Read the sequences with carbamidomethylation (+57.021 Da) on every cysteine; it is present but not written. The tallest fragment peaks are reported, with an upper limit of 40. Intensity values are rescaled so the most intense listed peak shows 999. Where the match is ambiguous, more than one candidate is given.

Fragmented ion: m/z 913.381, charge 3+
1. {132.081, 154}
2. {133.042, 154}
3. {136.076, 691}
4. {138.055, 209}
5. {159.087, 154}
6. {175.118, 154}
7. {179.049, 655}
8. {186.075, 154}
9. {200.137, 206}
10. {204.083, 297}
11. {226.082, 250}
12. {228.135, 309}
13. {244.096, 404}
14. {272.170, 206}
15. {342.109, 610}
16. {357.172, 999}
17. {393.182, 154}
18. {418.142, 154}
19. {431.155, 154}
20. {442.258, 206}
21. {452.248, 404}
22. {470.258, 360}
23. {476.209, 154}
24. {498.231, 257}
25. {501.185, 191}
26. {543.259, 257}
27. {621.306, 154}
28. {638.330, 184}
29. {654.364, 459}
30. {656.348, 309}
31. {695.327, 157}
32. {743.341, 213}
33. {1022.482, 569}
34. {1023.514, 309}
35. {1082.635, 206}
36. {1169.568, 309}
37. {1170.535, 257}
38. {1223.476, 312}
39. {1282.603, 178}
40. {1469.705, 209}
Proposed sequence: ENLLWCATSYNYDQDHTWVYC
Conf.: highly likely, 90%
Could also be: nothing close
Molecular formula: C122H164N30O39S2
Monoisotopic mass: 2737.1213 Da
Matched intensity: 50%
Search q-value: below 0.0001
From protein: Epididymal sperm-binding protein 1 (ELSPBP1, Q7YR83)
Species: Sus scrofa
Precursor neutral mass: 2737.121 Da
Residues the ladder does not order: E1-N2, C6-Y12, D13-V19
Marked peaks:
* 133.042 = immonium C(cam)
* 136.076 = immonium Y
* 179.049 = y1
* 200.137 = internal NL-CO
* 226.082 = b2-H2O
* 228.135 = internal NL
* 244.096 = b2
* 342.109 = y2
* 357.172 = b3
* 452.248 = b4-H2O
* 470.258 = b4
* 638.330 = b5-H2O
* 656.348 = b5
* 1223.476 = y9

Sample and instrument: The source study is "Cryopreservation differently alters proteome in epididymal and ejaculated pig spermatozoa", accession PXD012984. This sample is of Sus scrofa domesticus origin. Conditions of this sample: material: spermatozoa. Protein digestion was performed with trypsin. Instrument used: TripleTOF 5600.